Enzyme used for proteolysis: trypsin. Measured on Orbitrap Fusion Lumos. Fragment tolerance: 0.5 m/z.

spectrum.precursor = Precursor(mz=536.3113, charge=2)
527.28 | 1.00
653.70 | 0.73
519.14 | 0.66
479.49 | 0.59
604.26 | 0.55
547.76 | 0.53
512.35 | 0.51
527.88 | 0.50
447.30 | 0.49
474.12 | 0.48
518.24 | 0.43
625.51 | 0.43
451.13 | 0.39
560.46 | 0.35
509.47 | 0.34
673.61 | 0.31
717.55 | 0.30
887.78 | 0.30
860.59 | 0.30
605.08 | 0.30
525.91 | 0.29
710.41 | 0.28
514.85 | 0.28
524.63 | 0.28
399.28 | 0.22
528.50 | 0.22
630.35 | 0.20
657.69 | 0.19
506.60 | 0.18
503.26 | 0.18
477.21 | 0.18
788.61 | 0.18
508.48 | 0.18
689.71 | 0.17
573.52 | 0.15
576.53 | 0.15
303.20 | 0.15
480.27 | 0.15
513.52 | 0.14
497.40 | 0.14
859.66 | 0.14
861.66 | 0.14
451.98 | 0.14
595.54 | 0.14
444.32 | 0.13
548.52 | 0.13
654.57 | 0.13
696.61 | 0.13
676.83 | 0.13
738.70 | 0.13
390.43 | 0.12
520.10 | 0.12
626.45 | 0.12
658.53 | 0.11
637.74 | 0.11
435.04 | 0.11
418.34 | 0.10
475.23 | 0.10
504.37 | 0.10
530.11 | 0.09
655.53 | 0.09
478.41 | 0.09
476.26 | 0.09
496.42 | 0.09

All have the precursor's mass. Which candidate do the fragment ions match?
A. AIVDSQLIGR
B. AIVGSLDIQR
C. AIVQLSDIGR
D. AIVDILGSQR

D - AIVDILGSQR. The b and y ions that match come to 5 for A, 4 for B, 4 for C and 11 for D.

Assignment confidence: very strong, 99%
Peak identities: 303.20 -> y2, 390.43 -> y3, 399.28 -> b4, 444.32 -> y8 2+, 447.30 -> y4, 512.35 -> b5, 513.52 -> b5 isotope, 527.28 -> p-H2O 2+, 560.46 -> y5, 625.51 -> b6, 626.45 -> b6 isotope, 673.61 -> y6, 788.61 -> y7